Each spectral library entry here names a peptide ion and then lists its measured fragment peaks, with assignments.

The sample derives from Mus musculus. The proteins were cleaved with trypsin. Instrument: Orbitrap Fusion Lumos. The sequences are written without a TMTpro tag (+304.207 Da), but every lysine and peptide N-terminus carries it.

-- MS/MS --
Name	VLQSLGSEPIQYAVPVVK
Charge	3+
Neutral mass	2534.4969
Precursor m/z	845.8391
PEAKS
110.070 [1]
136.075 [4] immonium Y
169.133 [12] int VP-CO
174.054 [1]
183.149 [18] int PI-CO
197.128 [10] int VP
199.071 [2]
207.112 [1] int YA-CO
211.144 [12] int PI
227.102 [2] int EP
228.170 [7]
230.170 [6]
235.107 [2] int YA
242.149 [3] int LQ
246.123 [1]
256.092 [1]
264.134 [3] int QY-CO
292.129 [7] int QY
296.196 [3] int VPV
305.214 [6] intact tag
317.177 [2]
319.193 [5]
339.202 [36] int PIQ
363.166 [8] int QYA
376.287 [5] a1
388.288 [2]
390.230 [3]
404.282 [18] b1
451.319 [34] y1
457.244 [2]
474.272 [2]
502.265 [6] int PIQY
517.365 [13] b2
550.388 [35] y2
573.303 [5] int PIQYA
645.424 [22] b3
649.456 [8] y3
704.461 [2] a4
714.445 [12] b4-H2O
719.404 [2]
728.499 [2] y4-H2O
732.456 [23] b4
745.505 [3]
746.508 [100] y4
747.421 [5]
817.544 [4]
827.530 [10] b5-H2O
884.552 [2] b6-H2O
902.561 [20] b6
916.612 [3] y6
920.444 [2]
961.598 [2] a7
971.584 [7] b7-H2O
989.591 [12] b7
1060.598 [2]
1079.673 [2] y7
1090.640 [6] a8
1100.624 [20] b8-H2O
1118.633 [53] b8
1197.677 [3] b9-H2O
1215.688 [4] b9
1328.770 [8] b10
1456.830 [2] b11
1619.894 [4] b12
Estimated probability: 99%